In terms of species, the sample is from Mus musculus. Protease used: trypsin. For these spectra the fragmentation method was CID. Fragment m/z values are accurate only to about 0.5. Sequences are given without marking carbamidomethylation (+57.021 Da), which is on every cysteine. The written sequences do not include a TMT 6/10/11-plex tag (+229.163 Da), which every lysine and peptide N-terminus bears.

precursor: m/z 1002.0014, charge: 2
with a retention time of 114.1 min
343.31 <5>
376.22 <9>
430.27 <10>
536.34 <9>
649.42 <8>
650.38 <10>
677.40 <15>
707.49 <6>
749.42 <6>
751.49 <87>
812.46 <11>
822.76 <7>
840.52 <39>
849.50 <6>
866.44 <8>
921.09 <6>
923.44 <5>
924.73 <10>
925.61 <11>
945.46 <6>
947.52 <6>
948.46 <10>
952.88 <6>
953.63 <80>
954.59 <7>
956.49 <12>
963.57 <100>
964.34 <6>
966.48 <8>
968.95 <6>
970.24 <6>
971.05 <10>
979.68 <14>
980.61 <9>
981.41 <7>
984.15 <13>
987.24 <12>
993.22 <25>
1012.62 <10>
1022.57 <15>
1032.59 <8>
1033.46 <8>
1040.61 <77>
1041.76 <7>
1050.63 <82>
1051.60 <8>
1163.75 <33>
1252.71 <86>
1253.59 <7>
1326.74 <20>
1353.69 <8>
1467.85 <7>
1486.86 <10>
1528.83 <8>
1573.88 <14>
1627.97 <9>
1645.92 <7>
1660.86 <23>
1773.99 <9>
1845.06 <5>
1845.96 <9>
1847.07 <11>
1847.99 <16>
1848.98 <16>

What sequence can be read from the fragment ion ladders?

At charge 2+, a precursor m/z of 1002.0014 gives a neutral mass of 2001.988 Da.

The y series goes from the C-terminus, and its starting value is water plus a proton (19.018):
y1 376.22: +357.20 = K(+229.16)
y2 536.34: +160.12 = C(+57.02)
y3 650.38: +114.04 = N
y4 751.49: +101.11 = T
y5 866.44: +114.95 = D
y6 963.57: +97.13 = P
y7 1050.63: +87.06 = S
y8 1163.75: +113.12 = L/I
y9 1326.74: +162.99 = Y
y10 1486.86: +160.12 = C(+57.02)
y11 1573.88: +87.02 = S
y12 1660.86: +86.98 = S
What is left from the last y ion to MH+: 342.14 = L/I with the terminal +229.16

b series, N-terminal end first, starting from the mass of a proton (1.007):
b1 343.31: +342.30 = L/I with the terminal +229.16
b2 430.27: +86.96 = S
b4 677.40: +247.13 = perhaps C(+57.02) + S (order unknown)
b5 840.52: +163.12 = Y
b6 953.63: +113.11 = L/I
b7 1040.61: +86.98 = S
b9 1252.71: +212.10 = perhaps D + P, or L/I + V (order unknown)
b10 1353.69: +100.98 = T
b11 1467.85: +114.16 = N
b12 1627.97: +160.12 = C(+57.02)
Remaining mass between the last b ion and MH+ - H2O: 357.01 = K(+229.16)

Match = LSSCYLSPDTNCK, mass (calc.) = 2001.991 Da. Caveat: nothing in these steps tells L from I.

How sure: 99%
Peak labels: 376.22 = y1; 536.34 = y2; 650.38 = y3; 751.49 = y4; 866.44 = y5; 963.57 = y6; 1050.63 = y7; 1163.75 = y8; 1326.74 = y9; 1486.86 = y10; 1573.88 = y11; 1660.86 = y12; 343.31 = b1; 430.27 = b2; 677.40 = b4; 840.52 = b5; 953.63 = b6; 1040.61 = b7; 1252.71 = b9; 1353.69 = b10; 1467.85 = b11; 1627.97 = b12; 849.50 = y5-NH3; 945.46 = y6-H2O; 1032.59 = y7-H2O; 1022.57 = b7-H2O; 649.42 = a4; 812.46 = a5; 925.61 = a6; 1012.62 = a7; 993.22 = parent-H2O²⁺; 954.59 = b6 iso1; 1041.76 = b7 iso1; 1051.60 = y7 iso1; 1253.59 = b9 iso1